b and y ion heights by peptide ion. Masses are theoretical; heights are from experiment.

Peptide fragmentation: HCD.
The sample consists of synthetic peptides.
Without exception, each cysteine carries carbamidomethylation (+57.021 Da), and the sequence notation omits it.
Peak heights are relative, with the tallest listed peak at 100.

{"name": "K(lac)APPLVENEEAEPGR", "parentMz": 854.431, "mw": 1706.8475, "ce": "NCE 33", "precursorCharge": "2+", "mass": [175.119,232.140,272.160,329.193,369.213,458.236,466.266,529.273,658.315,670.328,678.419,718.854,754.373,787.358,901.401,1030.444,1050.547,1129.512,1242.596,1339.649,1436.702,1507.739], "I": [2,1,3,13,3,1,1,3,3,8,1,100,1,2,6,10,1,10,4,12,18,1], "label": ["y1","y2","b2","y3","b3","y4","b4","y5","y6","y12++","b6","y13++","y14++","y7","y8","y9","b9","y10","y11","y12","y13","y14"]}

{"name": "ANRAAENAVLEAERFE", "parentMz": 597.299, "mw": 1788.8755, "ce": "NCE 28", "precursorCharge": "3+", "mass": [148.060,186.087,295.129,307.156,342.188,364.178,399.696,413.226,447.222,449.230,451.230,484.263,496.756,505.773,570.294,580.273,613.305,651.310,727.348,748.384,780.352,798.385,821.918,893.436,897.454,992.505,1010.538], "I": [13,3,7,1,2,17,61,2,14,20,10,4,2,6,3,27,9,66,15,15,82,83,5,100,59,10,6], "label": ["y1","b2","y2","b6++","b3","b7++","b8++","b4","y7++","b9++","y3","b5","y8++","b10++","b11++","y4","b6","y5","b7","b14++","y6","b8","b15++","y7","b9","y8","b10"]}

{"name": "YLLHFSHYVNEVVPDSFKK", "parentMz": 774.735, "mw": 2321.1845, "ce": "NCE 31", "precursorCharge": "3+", "mass": [147.113,275.208,277.155,361.198,390.239,410.732,422.276,449.732,509.308,527.298,531.264,580.798,581.809,624.335,637.819,674.366,702.341,721.388,751.875,761.398,781.404,801.409,820.456,824.920,898.457,919.525,966.984,1023.526,1048.567,1061.520,1160.589,1162.610,1261.679,1274.632,1403.674,1502.743,1601.811], "I": [8,8,27,8,1,1,4,26,19,7,40,19,5,6,27,10,78,100,21,7,1,7,40,1,28,20,10,8,10,12,7,27,9,1,4,2,2], "label": ["y1","y2","b2","y6++","b3","y7++","y3","b7++","y4","b4","b8++","b9++","y10++","y5","b10++","b5","b11++","y6","b12++","b6","y13++","b13++","y7","y14++","b7","y8","y16++","y17++","y9","b8","b9","y10","y11","b10","b11","b12","b13"]}

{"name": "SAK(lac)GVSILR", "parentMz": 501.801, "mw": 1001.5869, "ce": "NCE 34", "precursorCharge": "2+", "mass": [159.076,175.119,258.145,288.203,359.193,401.287,416.214,422.766,488.319,515.282,587.388,644.409,844.525,915.562], "I": [8,22,8,12,17,4,2,12,23,1,13,100,31,1], "label": ["b2","y1","b5++","y2","b3","y3","b4","y7++","y4","b5","y5","y6","y7","y8"]}

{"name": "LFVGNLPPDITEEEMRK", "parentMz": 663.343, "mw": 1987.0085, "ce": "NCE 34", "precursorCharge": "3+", "mass": [147.113,261.160,434.254,531.293,624.300,672.827,692.340,729.369,922.430,1035.514,1150.541,1247.594,1344.646,1457.730], "I": [26,37,4,4,14,100,5,13,11,6,11,35,37,5], "label": ["y1","b2","y3","b5","y10++","y11++","y5","y12++","y7","y8","y9","y10","y11","y12"]}

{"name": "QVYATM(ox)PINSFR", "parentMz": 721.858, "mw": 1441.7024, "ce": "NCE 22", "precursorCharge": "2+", "mass": [175.119,228.134,322.187,391.198,409.219,440.721,462.235,491.245,523.262,526.763,563.282,608.295,636.346,657.829,710.318,733.399,880.435,920.455,981.482,1034.498,1052.519,1215.583], "I": [4,34,3,13,7,2,9,9,13,7,5,30,2,3,14,100,26,1,31,2,23,43], "label": ["y1","b2","y2","b3","y3","y7++","b4","y8++","y4","y9++","b5","y10++","y5","y11++","b6","y6","y7","b8","y8","b9","y9","y10"]}

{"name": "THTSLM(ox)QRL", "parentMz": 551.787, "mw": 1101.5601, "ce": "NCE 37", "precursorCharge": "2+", "mass": [239.114,288.203,340.162,416.262,427.194,486.240,501.263,563.297,676.381,763.413,864.461], "I": [100,2,9,4,1,2,4,4,4,15,33], "label": ["b2","y2","b3","y3","b4","b8++","y8++","y4","y5","y6","y7"]}

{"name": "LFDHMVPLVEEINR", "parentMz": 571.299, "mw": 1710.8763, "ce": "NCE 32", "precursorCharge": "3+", "mass": [175.119,289.162,372.181,402.246,420.707,477.249,485.272,513.246,531.289,644.286,660.331,743.354,759.400,840.407,872.484,953.491,969.536,1052.560], "I": [15,16,3,27,23,3,8,8,41,23,100,65,50,3,10,33,6,4], "label": ["y1","y2","b6++","y3","b7++","b8++","y8++","b4","y4","b5","y5","b6","y6","b7","y7","b8","y8","b9"]}

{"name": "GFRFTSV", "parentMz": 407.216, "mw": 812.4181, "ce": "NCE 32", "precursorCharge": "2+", "mass": [118.086,205.097,205.118,305.161,306.166,361.198,508.267,609.336,696.346], "I": [100,11,71,2,2,68,25,83,70], "label": ["y1","b2","y2","b5++","y3","b3","b4","y5","b6"]}

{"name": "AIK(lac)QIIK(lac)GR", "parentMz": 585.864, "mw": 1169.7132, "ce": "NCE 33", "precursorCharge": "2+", "mass": [175.119,185.128,232.140,273.174,385.245,393.745,432.257,470.297,493.803,513.303,545.341,550.345,626.387,658.425,739.471,786.483,986.599,1099.683], "I": [8,10,19,1,26,1,28,1,18,7,57,1,5,73,1,100,71,1], "label": ["y1","b2","y2","y4++","b3","y6++","y3","b7++","y7++","b4","y4","y8++","b5","y5","b6","y6","y7","y8"]}

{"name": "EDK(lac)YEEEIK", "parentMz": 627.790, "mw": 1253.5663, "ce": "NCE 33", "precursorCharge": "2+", "mass": [147.113,245.077,260.197,389.239,445.193,505.756,518.282,647.325,810.388,1010.504], "I": [97,15,50,13,21,11,30,61,100,20], "label": ["y1","b2","y2","y3","b3","y7++","y4","y5","y6","y7"]}

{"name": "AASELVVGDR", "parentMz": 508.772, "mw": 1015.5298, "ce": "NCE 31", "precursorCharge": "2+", "mass": [143.081,175.119,230.114,273.156,290.146,329.698,347.167,359.156,446.236,472.240,545.304,571.309,658.388,787.431,874.463,945.500], "I": [33,18,15,1,4,3,42,11,91,9,100,5,76,24,65,4], "label": ["b2","y1","b3","y5++","y2","y6++","y3","b4","y4","b5","y5","b6","y6","y7","y8","y9"]}